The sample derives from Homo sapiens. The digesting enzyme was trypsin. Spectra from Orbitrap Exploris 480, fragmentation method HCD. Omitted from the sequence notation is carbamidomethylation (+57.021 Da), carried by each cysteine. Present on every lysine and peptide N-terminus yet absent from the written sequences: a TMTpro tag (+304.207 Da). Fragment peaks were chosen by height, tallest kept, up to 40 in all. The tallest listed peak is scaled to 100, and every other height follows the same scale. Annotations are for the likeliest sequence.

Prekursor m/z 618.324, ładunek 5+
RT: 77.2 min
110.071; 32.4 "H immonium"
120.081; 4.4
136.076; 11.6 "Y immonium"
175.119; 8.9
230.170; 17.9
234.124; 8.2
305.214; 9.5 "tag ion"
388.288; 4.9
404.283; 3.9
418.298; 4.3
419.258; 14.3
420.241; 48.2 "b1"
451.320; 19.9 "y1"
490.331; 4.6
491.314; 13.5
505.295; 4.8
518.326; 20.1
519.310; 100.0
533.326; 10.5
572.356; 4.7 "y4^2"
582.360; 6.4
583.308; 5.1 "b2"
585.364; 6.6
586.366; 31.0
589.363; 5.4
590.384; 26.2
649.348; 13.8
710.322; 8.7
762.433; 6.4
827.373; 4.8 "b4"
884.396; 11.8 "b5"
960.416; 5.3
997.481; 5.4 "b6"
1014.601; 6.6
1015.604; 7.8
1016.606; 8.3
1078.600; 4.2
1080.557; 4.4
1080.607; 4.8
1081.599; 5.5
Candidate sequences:
  DYEDGILHENETSHEMKK (very likely)
Modifications: only the fixed ones
Elemental formula: C115[13C]21H214N28[15N]6O44S
Monoisotopic mass: 3086.5801 Da
Intensity explained: 29%
Backbone bonds with an ion: 7 of 17
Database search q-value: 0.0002
Precursor neutral mass: 3086.584 Da
Residues the ladder does not order: E3-D4, L7-H14, E15-K17